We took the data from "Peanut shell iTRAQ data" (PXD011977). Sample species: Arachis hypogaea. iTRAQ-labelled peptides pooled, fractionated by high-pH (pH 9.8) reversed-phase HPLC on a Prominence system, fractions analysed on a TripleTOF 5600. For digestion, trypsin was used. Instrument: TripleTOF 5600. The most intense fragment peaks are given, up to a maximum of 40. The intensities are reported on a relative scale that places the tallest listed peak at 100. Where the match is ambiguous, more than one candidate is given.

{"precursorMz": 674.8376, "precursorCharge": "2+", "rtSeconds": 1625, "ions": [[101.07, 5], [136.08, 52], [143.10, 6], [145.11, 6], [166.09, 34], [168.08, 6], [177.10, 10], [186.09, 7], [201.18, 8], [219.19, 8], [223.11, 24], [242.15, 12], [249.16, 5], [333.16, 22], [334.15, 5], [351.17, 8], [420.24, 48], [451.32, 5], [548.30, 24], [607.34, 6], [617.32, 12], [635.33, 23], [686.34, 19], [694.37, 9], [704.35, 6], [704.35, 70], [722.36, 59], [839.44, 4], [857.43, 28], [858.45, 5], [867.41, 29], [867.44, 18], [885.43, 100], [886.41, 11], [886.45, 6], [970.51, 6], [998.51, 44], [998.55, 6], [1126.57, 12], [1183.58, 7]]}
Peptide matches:
  (itraq8)-DQSSYLQGF	0.99
Formula: C53[13C]7H89N14[15N]O20
Intensity explained: 82%
Bonds covered: 8 of 8
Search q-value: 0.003
Observed mass: 1347.661 Da
Cleavage: one end was not made by the enzyme
Order taken from the database: none
Annotation:
m/z 166.09: y1
m/z 223.11: y2
m/z 351.17: y3
m/z 420.24: b1
m/z 548.30: b2
m/z 635.33: b3
m/z 722.36: b4
m/z 885.43: b5
m/z 998.51: b6
m/z 1126.57: b7
m/z 1183.58: b8
m/z 333.16: y3-H2O
m/z 617.32: b3-H2O
m/z 704.35: b4-H2O
m/z 867.41: b5-H2O
m/z 607.34: a3
m/z 694.37: a4
m/z 857.43: a5
m/z 186.09: QG internal
m/z 242.15: LQ internal
m/z 101.07: Q immonium
m/z 136.08: Y immonium